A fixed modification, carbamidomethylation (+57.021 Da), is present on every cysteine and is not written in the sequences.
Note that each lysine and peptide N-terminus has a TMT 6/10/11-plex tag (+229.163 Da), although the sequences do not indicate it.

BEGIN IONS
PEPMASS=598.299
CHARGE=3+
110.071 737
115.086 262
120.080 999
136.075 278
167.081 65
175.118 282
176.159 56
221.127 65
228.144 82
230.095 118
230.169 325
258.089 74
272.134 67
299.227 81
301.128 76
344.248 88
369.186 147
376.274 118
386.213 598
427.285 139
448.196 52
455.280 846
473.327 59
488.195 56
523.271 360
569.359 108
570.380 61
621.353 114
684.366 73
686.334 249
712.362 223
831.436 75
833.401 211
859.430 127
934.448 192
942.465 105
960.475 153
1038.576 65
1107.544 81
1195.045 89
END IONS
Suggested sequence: PQPCFTFYHPNR
Estimated probability: 99%
Close rivals: none close
Share of listed intensity explained: 84%
Backbone bonds with an ion: 8 of 11
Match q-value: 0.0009
Measured neutral mass: 1791.875 Da
Explained peaks: 110.071 [Imm-H]; 120.080 [Imm-F]; 136.075 [Imm-Y]; 175.118 [y(1)]; 230.095 [internal-PC-CO]; 230.169 [intact tag]; 258.089 [internal-PC]; 272.134 [y(2)-NH3]; 299.227 [a(1)]; 301.128 [internal-YH]; 369.186 [y(3)-NH3]; 386.213 [y(3)]; 427.285 [a(2)]; 448.196 [internal-FYH]; 455.280 [b(2)]; 523.271 [y(4)]; 684.366 [a(4)]; 686.334 [y(5)]; 712.362 [b(4)]; 831.436 [a(5)]; 833.401 [y(6)]; 859.430 [b(5)]; 934.448 [y(7)]; 942.465 [b(6)-H2O]; 960.475 [b(6)]; 1107.544 [b(7)]

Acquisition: Species: Nematostella vectensis. Experimental condition: material: decellularized mesoglea (extracellular matrix). Protease: trypsin. Instrument = Q Exactive.